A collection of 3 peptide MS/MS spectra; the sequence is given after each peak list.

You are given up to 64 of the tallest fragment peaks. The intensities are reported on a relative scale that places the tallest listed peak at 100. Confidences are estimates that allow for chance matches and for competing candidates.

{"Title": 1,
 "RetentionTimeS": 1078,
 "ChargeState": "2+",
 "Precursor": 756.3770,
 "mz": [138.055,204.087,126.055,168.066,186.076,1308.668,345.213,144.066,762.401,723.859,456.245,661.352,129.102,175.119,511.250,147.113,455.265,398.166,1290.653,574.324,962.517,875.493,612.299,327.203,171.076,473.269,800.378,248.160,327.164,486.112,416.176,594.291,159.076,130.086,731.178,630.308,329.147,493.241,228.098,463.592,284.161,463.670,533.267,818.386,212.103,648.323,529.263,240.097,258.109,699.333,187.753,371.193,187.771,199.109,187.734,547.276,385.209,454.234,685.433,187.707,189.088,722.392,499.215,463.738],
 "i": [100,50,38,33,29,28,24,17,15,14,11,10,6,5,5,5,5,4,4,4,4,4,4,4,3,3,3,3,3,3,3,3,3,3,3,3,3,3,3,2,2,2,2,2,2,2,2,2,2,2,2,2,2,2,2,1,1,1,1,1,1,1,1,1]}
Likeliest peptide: ASSTSLTSTQPTK plus O-linked sugar of composition HexNAc1 (+203.079 Da), site not determined
Reliability: 90%
Marked peaks:
y1-H2O	129.102
y1-NH3	130.086
HexNAc fragment	138.055
HexNAc fragment	144.066
y1	147.113
b2	159.076
HexNAc-2H2O	168.066
ST-H2O internal	171.076
HexNAc-H2O	186.076
ST internal	189.088
PT internal	199.109
HexNAc	204.087
b3-H2O	228.098
y2	248.160
TQP internal	327.164
y3-H2O	327.203
b4-H2O	329.147
y3	345.213
b5-H2O	416.176
y4-H2O	455.265
y4-NH3	456.245
y4	473.269
b6-H2O	529.263
b6	547.276
y5	574.324
b7-H2O	630.308
b7	648.323
y6	661.352
y7	762.401
b9-H2O	818.386
y8	875.493
y9	962.517
Y0	1308.668

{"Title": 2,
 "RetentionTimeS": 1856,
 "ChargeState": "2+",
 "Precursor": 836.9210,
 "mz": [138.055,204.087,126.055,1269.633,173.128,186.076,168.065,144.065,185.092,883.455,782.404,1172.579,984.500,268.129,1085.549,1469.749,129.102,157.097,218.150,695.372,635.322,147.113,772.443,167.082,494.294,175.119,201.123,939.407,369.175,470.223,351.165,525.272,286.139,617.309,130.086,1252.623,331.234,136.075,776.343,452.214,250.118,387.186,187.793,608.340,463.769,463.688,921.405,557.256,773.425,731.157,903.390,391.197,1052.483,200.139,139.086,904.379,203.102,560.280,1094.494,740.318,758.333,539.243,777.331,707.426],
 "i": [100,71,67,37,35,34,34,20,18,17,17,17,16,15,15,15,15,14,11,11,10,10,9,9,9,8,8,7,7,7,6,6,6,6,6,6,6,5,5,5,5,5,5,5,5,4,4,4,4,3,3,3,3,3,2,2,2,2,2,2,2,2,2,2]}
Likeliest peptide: TVPSTTTSSNYLAK + O-linked sugar of composition HexNAc1 (+203.079 Da) (site open)
Reliability: 90%
Marked peaks:
y1-H2O	129.102
y1-NH3	130.086
immonium Y	136.075
HexNAc fragment	138.055
HexNAc fragment	144.065
y1	147.113
PS-CO internal	157.097
PS-H2O internal	167.082
HexNAc-2H2O	168.065
a2	173.128
PS internal	185.092
HexNAc-H2O	186.076
y2-H2O	200.139
b2	201.123
TT internal	203.102
HexNAc	204.087
y2	218.150
PST-H2O internal	268.129
PST internal	286.139
y3	331.234
PSTT internal	387.186
NYL internal	391.197
y4	494.294
y5	608.340
y12++	635.322
y6	695.372
y7	782.404
y8	883.455
y9	984.500
y10	1085.549
y11	1172.579
y12	1269.633
Y0	1469.749

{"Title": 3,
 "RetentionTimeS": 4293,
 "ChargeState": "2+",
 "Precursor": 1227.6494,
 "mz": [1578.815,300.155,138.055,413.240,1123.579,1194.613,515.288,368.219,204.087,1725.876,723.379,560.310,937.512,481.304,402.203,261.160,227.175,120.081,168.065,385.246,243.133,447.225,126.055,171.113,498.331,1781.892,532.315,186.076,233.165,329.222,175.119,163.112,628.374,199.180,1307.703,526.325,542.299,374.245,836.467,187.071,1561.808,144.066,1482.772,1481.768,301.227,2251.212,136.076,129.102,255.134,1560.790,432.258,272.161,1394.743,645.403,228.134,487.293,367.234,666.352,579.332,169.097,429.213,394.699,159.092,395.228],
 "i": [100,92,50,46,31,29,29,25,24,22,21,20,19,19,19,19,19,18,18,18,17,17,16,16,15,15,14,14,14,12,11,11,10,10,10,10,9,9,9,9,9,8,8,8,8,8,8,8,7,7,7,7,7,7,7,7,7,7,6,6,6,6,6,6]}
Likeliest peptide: LGELLFPSSLAGETLGSFSGLR + O-linked sugar of composition HexNAc1 (+203.079 Da) (site open)
Reliability: 90%
Marked peaks:
immonium F	120.081
HexNAc fragment	138.055
HexNAc fragment	144.066
HexNAc-2H2O	168.065
b2	171.113
y1	175.119
HexNAc-H2O	186.076
GE internal	187.071
LL-CO internal	199.180
HexNAc	204.087
LL internal	227.175
LF-CO internal	233.165
EL internal	243.133
LF internal	261.160
a3	272.161
b3	300.155
LLF internal	374.245
a4	385.246
b4-H2O	395.228
b4	413.240
y4	432.258
a5	498.331
b5	526.325
y5	579.332
y6	666.352
y7	723.379
y8	836.467
y9	937.512
y11	1123.579
y12	1194.613
y13	1307.703
y14	1394.743
y15	1481.768
y15 13C	1482.772
y16-H2O	1560.790
y16-NH3	1561.808
y16	1578.815
y17	1725.876
Y0	2251.212

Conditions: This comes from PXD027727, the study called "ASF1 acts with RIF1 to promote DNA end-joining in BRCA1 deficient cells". organism=Homo sapiens. Protease for the digest: trypsin. Instrument = Q Exactive HF; fragmentation = HCD.